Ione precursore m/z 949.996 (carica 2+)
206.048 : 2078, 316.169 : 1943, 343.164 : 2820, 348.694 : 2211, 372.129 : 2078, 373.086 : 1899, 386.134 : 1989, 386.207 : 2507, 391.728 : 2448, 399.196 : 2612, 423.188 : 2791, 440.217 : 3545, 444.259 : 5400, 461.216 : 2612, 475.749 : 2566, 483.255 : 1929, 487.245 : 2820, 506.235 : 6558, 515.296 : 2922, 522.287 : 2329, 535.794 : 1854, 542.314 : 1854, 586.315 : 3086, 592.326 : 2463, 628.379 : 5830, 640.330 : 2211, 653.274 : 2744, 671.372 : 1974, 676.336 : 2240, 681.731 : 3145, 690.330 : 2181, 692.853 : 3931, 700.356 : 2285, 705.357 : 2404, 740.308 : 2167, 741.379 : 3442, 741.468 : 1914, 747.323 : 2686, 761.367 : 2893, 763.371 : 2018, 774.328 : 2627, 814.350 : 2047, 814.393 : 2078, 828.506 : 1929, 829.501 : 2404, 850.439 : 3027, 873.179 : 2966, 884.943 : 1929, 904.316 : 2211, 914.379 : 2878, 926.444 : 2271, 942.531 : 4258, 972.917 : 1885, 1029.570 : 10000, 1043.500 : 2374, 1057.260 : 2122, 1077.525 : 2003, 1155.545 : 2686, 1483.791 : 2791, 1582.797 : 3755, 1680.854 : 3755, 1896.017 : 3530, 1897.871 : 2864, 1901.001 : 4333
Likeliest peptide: ISPNLDTESNSLLATPAR
Probability: 99%
Alternatives: none close
PTMs: none
Molecular formula: C80H135N23O30
Theoretical neutral mass: 1897.9745 Da
Bonds covered: 9 of 17
Source protein: Protein SRL3 (SRL3, P36167)
Position in protein: 26-43
Organism: Saccharomyces cerevisiae
Precursor neutral mass: 1897.977 Da
Order not fixed by the main ion series: I1-D6, T15-R18
Fragment assignments: 444.259 (y4) | 515.296 (y5) | 628.379 (y6) | 741.468 (y7) | 828.506 (y8) | 942.531 (y9) | 1029.570 (y10) | 640.330 (b6) | 741.379 (b7) | 1680.854 (y16-H2O) | 884.943 (y17-NH3++) | 343.164 (internal NLD) | 440.217 (internal PNLD)

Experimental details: The sample analysed here came from Saccharomyces cerevisiae. Recorded for this sample: genotype: wild type; method: TiO2 phospho enrichment, timsTOF Flex ddaPASEF. Enzyme used for proteolysis: trypsin.